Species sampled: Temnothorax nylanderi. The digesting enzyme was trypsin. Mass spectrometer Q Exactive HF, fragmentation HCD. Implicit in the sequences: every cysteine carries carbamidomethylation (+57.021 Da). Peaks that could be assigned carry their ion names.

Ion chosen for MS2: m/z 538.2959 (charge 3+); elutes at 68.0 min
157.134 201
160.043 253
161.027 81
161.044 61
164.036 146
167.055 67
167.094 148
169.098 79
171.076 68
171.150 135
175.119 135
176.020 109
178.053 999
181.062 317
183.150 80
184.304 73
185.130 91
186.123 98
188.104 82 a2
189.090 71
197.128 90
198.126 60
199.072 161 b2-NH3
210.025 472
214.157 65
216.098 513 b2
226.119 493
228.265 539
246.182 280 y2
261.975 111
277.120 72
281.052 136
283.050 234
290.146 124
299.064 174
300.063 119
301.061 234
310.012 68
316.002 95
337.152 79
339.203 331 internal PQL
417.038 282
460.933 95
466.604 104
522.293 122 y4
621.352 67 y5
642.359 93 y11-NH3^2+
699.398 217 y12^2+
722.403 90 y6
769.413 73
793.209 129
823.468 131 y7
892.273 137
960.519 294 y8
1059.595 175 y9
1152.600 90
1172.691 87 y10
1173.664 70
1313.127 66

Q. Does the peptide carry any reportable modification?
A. No reportable modification.

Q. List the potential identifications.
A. {"SQPQLVHTTVFEVK": "99%"}